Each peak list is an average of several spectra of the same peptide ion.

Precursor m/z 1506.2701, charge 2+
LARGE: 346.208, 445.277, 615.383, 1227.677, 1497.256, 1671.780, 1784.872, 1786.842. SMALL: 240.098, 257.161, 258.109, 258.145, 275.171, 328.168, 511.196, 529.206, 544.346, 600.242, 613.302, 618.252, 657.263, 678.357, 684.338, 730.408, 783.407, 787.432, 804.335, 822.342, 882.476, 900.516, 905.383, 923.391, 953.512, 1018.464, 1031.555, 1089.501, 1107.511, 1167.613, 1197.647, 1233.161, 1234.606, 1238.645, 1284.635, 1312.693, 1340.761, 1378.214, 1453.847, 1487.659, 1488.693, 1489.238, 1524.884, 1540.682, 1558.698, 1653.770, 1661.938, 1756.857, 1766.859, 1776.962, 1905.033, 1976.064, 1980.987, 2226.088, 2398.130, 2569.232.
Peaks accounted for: y2+ 275.171, y3+ 346.208, y4+ 445.277, y5+ 544.346, y6+ 615.383, y7+ 730.408, y8+ 787.432, y9+ 900.516, y10+ 1031.555, y12+ 1227.677, y13+ 1340.761, y14+ 1453.847, y15+ 1524.884, y16+ 1661.938, y17+ 1776.962, y19+ 1905.033, y20+ 1976.064, y24++ 1197.647, y25++ 1233.161, b2+ 258.109, b6+ 618.252, b8+ 822.342, b9+ 923.391, b11+ 1107.511, b15+ 1487.659, b16+ 1558.698, b17+ 1671.780, b18+ 1784.872, b20+ 1980.987, b25++ 1234.606, y2-H2O+ 257.161, y2-NH3+ 258.145, b2-H2O+ 240.098, b5-H2O+ 529.206, b6-H2O+ 600.242, b7-H2O+ 657.263, b8-H2O+ 804.335, b9-H2O+ 905.383, b10-H2O+ 1018.464, b11-H2O+ 1089.501, b16-H2O+ 1540.682, b17-H2O+ 1653.770, b18-H2O+ 1766.859, a18+ 1756.857, p-H2O++ 1497.256, int. PVM 328.168, int. PVMLGD 613.302
Candidate sequences: {"EQMSAAGFTLAGADHAIIPVMLGDAVVAQK": 0.99}
Theoretical neutral mass: 3010.5256 Da; Matched intensity: 83%; Bonds covered: 22 of 29; Source protein: 2-amino-3-ketobutyrate coenzyme A ligase (kbl, P0AB77); Organism: Escherichia coli

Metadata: In terms of species, the sample is from Escherichia coli. Fragmentation type: HCD.